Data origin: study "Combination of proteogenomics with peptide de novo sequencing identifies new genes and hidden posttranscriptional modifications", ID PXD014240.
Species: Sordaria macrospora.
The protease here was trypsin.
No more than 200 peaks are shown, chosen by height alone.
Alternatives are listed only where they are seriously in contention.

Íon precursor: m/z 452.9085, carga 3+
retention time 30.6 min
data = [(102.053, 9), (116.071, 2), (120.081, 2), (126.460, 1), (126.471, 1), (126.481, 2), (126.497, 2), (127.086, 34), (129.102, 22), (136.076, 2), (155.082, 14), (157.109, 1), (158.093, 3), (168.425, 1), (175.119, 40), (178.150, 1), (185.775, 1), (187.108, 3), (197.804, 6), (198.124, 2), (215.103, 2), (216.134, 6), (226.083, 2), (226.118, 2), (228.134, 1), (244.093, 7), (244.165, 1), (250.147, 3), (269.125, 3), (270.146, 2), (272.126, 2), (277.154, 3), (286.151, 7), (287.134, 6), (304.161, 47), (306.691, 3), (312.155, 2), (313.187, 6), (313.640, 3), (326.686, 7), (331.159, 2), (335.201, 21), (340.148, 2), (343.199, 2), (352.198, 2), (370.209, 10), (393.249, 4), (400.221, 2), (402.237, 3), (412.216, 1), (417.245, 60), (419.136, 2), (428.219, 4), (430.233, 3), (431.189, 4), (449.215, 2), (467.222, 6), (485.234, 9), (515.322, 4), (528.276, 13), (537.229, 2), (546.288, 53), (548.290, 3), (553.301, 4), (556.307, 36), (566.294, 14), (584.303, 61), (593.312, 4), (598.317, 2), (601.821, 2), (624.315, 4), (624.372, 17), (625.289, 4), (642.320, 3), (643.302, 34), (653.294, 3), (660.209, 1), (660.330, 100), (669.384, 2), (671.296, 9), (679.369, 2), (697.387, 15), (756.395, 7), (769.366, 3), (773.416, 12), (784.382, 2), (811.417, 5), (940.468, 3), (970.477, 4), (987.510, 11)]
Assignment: GPSKDVLNEIER, 99%
Modifications: none
Precursor error: -0.6 ppm
Taxon: Sordaria macrospora
Order not fixed by the main ion series: G1-P2, S3-K4
Peaks accounted for:
m/z 660.330: y5
m/z 584.303: b6
m/z 417.245: y3
m/z 546.288: y4
m/z 304.161: y2
m/z 175.119: y1
m/z 556.307: a6
m/z 127.086: a2
m/z 643.302: y5-NH3
m/z 697.387: b7
m/z 155.082: b2
m/z 566.294: b6-H2O
m/z 528.276: y4-H2O
m/z 773.416: y6
m/z 987.510: y8
m/z 370.209: b4
m/z 485.234: b5
m/z 756.395: y6-NH3
m/z 286.151: y2-H2O
m/z 244.093: int NE
m/z 216.134: int SK
m/z 313.187: int PSK
m/z 287.134: y2-NH3
m/z 467.222: b5-H2O
m/z 593.312: y10-NH3^2+
m/z 970.477: y8-NH3
m/z 642.320: y5-H2O
m/z 187.108: int DV-CO
m/z 158.093: y1-NH3
m/z 940.468: b9
m/z 400.221: y3-NH3
m/z 226.083: int NE-H2O
m/z 331.159: int SKD
m/z 198.124: int SK-H2O
m/z 215.103: int DV
m/z 601.821: y10^2+
m/z 343.199: int KDV
m/z 352.198: b4-H2O
m/z 228.134: int LN
m/z 157.109: y1-H2O